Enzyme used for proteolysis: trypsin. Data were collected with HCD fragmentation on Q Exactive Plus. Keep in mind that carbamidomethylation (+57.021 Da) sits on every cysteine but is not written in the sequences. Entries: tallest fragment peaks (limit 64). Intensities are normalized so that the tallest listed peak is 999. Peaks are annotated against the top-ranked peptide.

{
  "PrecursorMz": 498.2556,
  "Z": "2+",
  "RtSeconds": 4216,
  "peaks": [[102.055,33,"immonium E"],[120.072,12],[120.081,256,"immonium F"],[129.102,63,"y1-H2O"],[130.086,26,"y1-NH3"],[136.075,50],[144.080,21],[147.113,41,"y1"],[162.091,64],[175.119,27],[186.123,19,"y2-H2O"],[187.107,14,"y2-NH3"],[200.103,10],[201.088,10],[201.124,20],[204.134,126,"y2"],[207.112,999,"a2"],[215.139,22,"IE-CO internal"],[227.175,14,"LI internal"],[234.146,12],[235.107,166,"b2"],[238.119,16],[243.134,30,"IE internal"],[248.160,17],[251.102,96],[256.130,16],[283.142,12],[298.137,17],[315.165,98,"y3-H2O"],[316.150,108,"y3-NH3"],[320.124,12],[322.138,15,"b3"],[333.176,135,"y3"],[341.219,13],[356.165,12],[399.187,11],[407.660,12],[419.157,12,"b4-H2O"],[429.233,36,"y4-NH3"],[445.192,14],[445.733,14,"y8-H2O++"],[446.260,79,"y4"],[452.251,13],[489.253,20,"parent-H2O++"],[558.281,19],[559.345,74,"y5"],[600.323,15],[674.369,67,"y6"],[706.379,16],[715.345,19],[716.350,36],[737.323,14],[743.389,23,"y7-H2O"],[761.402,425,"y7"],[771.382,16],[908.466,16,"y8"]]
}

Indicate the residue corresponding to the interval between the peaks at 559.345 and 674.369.
For a gap of 115.024, the match is aspartate (D), with residue mass 115.027.

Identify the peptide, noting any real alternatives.
1) SFSDLIEGK (confidence 99%)

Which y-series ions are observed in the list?
y1, y2, y3, y4, y5, y6, y7 and y8.

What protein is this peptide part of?
DNA-directed RNA polymerase subunit beta' (rpoC1, P06273), residues 355 to 363.

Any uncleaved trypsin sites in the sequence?
No.

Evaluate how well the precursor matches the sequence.
Theoretical m/z 498.2558; mass error -0.5 ppm.